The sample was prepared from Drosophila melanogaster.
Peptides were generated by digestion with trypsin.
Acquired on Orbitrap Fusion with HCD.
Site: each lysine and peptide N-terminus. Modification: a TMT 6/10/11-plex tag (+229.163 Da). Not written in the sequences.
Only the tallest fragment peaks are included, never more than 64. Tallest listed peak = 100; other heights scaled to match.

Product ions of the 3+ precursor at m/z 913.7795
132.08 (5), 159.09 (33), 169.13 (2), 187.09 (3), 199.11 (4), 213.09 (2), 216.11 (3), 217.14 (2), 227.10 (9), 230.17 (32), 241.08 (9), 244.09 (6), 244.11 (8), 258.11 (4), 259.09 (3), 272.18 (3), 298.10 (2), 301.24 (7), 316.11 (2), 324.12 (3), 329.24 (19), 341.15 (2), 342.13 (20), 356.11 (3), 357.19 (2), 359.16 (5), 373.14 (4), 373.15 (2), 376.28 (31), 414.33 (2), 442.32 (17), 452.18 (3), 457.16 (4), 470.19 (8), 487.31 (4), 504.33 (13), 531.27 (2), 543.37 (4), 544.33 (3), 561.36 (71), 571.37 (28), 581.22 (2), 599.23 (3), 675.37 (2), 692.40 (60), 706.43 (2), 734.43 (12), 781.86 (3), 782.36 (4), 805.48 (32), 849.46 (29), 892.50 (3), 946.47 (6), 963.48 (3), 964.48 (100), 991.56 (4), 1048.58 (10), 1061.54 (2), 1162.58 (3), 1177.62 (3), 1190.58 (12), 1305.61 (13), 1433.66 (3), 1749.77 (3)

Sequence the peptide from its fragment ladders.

The neutral mass is 2738.317 Da for the 3+ precursor at m/z 913.7795.

From the C-terminus, the y series, with water plus one proton (19.018) as its origin:
y1 376.28: +357.26 = K(+229.16)
y2 504.33: +128.05 = Q
y3 561.36: +57.03 = G
y4 692.40: +131.04 = M
y5 805.48: +113.08 = L/I
y6 991.56: +186.08 = W
y7 1048.58: +57.02 = G
y8 1177.62: +129.04 = E
How far from the last y ion to MH+? 1561.70 = an unassigned stretch

b ladder, read from the N-terminal end, beginning with a proton (1.007):
b1 329.24: +328.23 = V with the terminal +229.16
b2 442.32: +113.08 = L/I
b3 571.37: +129.05 = E
b4 734.43: +163.06 = Y
b5 849.46: +115.03 = D
b6 964.48: +115.02 = D
b7 1061.54: +97.06 = P
b8 1190.58: +129.04 = E
b9 1305.61: +115.03 = D
b10 1433.66: +128.05 = Q

Given the precursor mass, the b ion at 1433.66 and the y ion at 1177.62 break bonds that are 129.05 apart: E

For the matched peptide, VIEYDDPEDQEEGWLMGQK, the calculated mass is 2738.315 Da. The mass differences alone cannot distinguish L from I.

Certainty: 99%
Peak labels: 376.28: y1+ +K | 504.33: y2+ +Q | 561.36: y3+ +G | 692.40: y4+ +M | 805.48: y5+ +L | 991.56: y6+ +W | 1048.58: y7+ +G | 1177.62: y8+ +E | 329.24: b1+ +V | 442.32: b2+ +I | 571.37: b3+ +E | 734.43: b4+ +Y | 849.46: b5+ +D | 964.48: b6+ +D | 1061.54: b7+ +P | 1190.58: b8+ +E | 1305.61: b9+ +D | 1433.66: b10+ +Q | 487.31: y2-NH3+ | 544.33: y3-NH3+ | 675.37: y4-NH3+ | 946.47: b6-H2O+ | 301.24: a1+ | 414.33: a2+ | 543.37: a3+ | 706.43: a4+ | 1162.58: a8+ | 199.11: internal-PE-CO | 213.09: internal-DP | 216.11: internal-GW-CO | 227.10: internal-PE | 241.08: internal-EE-H2O | 244.09: internal-DQ | 244.11: internal-GW | 258.11: internal-QE | 259.09: internal-EE | 298.10: internal-EEG-H2O | 316.11: internal-EEG | 324.12: internal-DPE-H2O | 342.13: internal-DPE | 357.19: internal-GWL | 373.14: internal-EDQ | 373.15: internal-EGW | 457.16: internal-DDPE | 470.19: internal-PEDQ | 599.23: internal-PEDQE | 159.09: immonium W | 230.17: intact tag